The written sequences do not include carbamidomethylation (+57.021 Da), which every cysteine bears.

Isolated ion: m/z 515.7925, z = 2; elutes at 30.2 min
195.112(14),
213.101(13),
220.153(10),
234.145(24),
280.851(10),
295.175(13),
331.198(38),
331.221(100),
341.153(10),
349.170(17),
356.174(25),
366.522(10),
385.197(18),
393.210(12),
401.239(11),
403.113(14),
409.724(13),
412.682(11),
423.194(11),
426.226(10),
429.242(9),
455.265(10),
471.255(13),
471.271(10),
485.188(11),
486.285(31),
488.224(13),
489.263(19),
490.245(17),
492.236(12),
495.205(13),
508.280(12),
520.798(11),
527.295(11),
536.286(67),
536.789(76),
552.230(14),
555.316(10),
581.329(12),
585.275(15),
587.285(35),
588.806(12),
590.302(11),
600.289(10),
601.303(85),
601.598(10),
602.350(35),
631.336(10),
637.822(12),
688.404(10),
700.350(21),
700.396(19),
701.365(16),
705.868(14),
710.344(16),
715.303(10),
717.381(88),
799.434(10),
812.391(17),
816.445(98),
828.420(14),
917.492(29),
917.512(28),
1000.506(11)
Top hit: LTVDLGTPSK
Confidence: very high
Molecular formula: C45H79N11O16
Calculated mass: 1029.5706 Da
Precursor error: -0.2 ppm
Intensity explained: 29%
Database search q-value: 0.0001
Source protein: Alpha2 macroglobulin domain-containing extracellular protein (CCNA_03686, A0A0H3CDR9)
Position in protein: 905-914
Residues whose order the peaks leave open: G6-T7, S9-K10
Interpreted peaks:
195.112(14) none,
213.101(13) none,
220.153(10) none,
234.145(24) y2,
280.851(10) none,
295.175(13) none,
331.198(38) y3,
331.221(100) none,
341.153(10) none,
349.170(17) none,
356.174(25) none,
366.522(10) none,
385.197(18) none,
393.210(12) none,
401.239(11) none,
403.113(14) none,
409.724(13) none,
412.682(11) none,
423.194(11) none,
426.226(10) none,
429.242(9) none,
455.265(10) none,
471.255(13) y5-H2O,
471.271(10) none,
485.188(11) none,
486.285(31) none,
488.224(13) none,
489.263(19) y5,
490.245(17) none,
492.236(12) none,
495.205(13) none,
508.280(12) none,
520.798(11) none,
527.295(11) none,
536.286(67) none,
536.789(76) none,
552.230(14) none,
555.316(10) none,
581.329(12) b6-H2O,
585.275(15) none,
587.285(35) none,
588.806(12) none,
590.302(11) none,
600.289(10) none,
601.303(85) none,
601.598(10) none,
602.350(35) y6,
631.336(10) none,
637.822(12) none,
688.404(10) none,
700.350(21) y7-NH3,
700.396(19) b7,
701.365(16) none,
705.868(14) none,
710.344(16) none,
715.303(10) none,
717.381(88) y7,
799.434(10) none,
812.391(17) none,
816.445(98) y8,
828.420(14) none,
917.492(29) y9,
917.512(28) none,
1000.506(11) none

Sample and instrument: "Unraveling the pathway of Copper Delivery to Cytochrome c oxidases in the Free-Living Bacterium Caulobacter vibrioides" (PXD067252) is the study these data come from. The sample was taken from Caulobacter vibrioides NA1000. Recorded for this sample: strain: NA1000; material: whole cells. The peptides come from proteins digested with trypsin. Data were collected on timsTOF Pro.